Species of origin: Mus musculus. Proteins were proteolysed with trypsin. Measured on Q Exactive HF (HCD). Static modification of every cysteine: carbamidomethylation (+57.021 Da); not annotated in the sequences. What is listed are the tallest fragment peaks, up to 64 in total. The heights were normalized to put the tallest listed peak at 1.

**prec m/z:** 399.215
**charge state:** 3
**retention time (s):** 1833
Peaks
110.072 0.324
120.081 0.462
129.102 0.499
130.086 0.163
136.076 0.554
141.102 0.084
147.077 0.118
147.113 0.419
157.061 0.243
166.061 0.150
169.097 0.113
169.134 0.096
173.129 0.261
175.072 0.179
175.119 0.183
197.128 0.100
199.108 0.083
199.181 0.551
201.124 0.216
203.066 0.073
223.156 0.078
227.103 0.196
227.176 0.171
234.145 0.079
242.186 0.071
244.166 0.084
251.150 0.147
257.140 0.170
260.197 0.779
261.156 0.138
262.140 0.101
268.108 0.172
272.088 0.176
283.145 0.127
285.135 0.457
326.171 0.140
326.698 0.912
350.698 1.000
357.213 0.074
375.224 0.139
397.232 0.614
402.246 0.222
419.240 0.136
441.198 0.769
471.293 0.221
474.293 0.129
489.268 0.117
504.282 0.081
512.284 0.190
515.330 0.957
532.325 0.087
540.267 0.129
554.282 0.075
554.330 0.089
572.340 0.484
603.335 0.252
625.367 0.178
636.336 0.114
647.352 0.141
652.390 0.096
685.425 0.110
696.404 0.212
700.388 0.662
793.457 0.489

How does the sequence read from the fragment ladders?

The 3+ precursor ion, m/z 399.215, has neutral mass 1194.623 Da.

y-ion series, C-terminus onward, starting at 19.018 (water plus a proton):
y1 147.113: +128.095 = K
y2 262.140: +115.027 = D
y3 375.224: +113.084 = L/I
y4 512.284: +137.060 = H
y5 625.367: +113.083 = L/I
y6 696.404: +71.037 = A
y7 793.457: +97.053 = P
Subtract the last y ion from the whole peptide (MH+): 402.17 = a gap that this step does not resolve

Together the steps give <gap 402.17>PALHLDK, with each open stretch written as its mass. L stands for leucine or isoleucine, which have the same mass.

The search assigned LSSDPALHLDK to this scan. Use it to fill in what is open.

402.17: LSSD, 402.175 by calculation
Its calculated mass is 1194.624 Da, and the precursor gives 1194.623.

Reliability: firm, 99%
Marked peaks: 110.072 immonium H; 129.102 y1-18; 130.086 y1-17; 147.113 y1; 173.129 a2; 201.124 b2; 262.140 y2; 357.213 y3-18; 375.224 y3; 397.232 y7^2; 419.240 internal-PALH; 512.284 y4; 532.325 internal-PALHL; 625.367 y5; 647.352 internal-PALHLD; 696.404 y6; 793.457 y7